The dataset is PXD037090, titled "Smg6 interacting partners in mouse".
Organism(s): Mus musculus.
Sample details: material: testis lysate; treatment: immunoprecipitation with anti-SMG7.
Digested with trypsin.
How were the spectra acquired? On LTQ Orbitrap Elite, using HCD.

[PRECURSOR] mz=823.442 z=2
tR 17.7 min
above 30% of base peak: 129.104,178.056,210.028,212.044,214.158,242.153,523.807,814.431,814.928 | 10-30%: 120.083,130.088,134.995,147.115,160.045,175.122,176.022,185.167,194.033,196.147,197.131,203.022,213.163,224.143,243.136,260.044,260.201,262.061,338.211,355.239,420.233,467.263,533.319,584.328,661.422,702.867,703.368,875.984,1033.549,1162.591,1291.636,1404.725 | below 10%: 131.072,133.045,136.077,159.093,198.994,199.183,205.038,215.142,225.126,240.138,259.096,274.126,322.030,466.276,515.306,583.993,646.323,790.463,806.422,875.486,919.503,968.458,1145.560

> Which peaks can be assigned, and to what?
y1 = 147.115; y2 = 260.201; y3 = 420.233; y4 = 533.319; y5 = 661.422; y6 = 790.463; y7 = 919.503; y8 = 1033.549; y9 = 1162.591; y10 = 1291.636; y10++ = 646.323; y11 = 1404.725; y11++ = 702.867; b2 = 242.153; b3 = 355.239; y1-H2O = 129.104; y1-NH3 = 130.088; y4-H2O = 515.306; y9-NH3 = 1145.560; b2-H2O = 224.143; b2-NH3 = 225.126; b3-NH3 = 338.211; b4-H2O = 466.276; a2 = 214.158; prec-H2O++ = 814.431; prec-NH3++ = 814.928; immonium C(cam) = 133.045; y11++ isotope = 703.368

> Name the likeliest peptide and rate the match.
QLLEENEEKLC[+57.0215]IK
P(correct): 90%
Could also be: none found